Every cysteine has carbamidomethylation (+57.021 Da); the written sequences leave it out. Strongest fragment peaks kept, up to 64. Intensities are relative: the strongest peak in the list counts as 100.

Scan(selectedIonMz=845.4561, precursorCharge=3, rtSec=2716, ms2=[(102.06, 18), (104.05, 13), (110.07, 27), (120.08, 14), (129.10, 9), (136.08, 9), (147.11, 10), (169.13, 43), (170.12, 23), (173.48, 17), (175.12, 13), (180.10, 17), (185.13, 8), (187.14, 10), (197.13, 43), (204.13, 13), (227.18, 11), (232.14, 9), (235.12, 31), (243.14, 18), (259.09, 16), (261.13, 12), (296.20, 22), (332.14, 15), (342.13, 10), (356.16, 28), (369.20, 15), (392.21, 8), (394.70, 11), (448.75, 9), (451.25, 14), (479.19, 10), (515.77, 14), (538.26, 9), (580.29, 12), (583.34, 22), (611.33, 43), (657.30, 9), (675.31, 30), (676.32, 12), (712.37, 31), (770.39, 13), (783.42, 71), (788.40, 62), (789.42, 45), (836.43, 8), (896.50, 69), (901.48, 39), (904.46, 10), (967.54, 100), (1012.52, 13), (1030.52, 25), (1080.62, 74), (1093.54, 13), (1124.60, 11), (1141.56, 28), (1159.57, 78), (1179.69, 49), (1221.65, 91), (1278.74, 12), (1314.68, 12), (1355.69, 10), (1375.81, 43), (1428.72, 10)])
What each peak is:
  967.54 y8
  1159.57 b10
  1080.62 y9
  783.42 y6
  896.50 y7
  788.40 b7
  1179.69 y10
  169.13 internal PV-28
  197.13 internal PV
  1375.81 y12
  901.48 b8
  235.12 b2
  712.37 y5
  675.31 b6
  1141.56 b10-18
  110.07 immonium H
  1030.52 b9
  583.34 y4
  296.20 internal PVV
  102.06 immonium E
  243.14 internal LE
  259.09 internal EE
  332.14 b3-18
  369.20 y3
  451.25 b8^2+
  515.77 b9^2+
  770.39 b7-18
  1012.52 b9-18
  175.12 y1
  580.29 b10^2+
  1278.74 y11
  227.18 internal LL
  394.70 b7^2+
  1355.69 b12
  342.13 internal PDE
  479.19 b4
  657.30 b6-18
  448.75 y7^2+
  232.14 y2
  538.26 internal PDEPV
  185.13 internal LA
  392.21 y6^2+
Putative peptide: HPDEPVLLEEPVVLALAEK(hib)HGR (90%)
Mods: hydroxyisobutyrylation on K19
Chemical formula: C114H184N30O35
Calculated monoisotopic mass: 2533.3540 Da
Share of listed intensity explained: 73%
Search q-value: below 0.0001
Protein: Aldo-keto reductase family 1 member A1 (Akr1a1, Q9JII6)
Species: Mus musculus
Measured neutral mass: 2533.346 Da
Order not fixed by the main ion series: H1-P2, D3-E4, P5-V6

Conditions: Origin (species): Mus musculus. The enzyme used for digestion was trypsin. Data were collected with HCD fragmentation on Q Exactive Plus.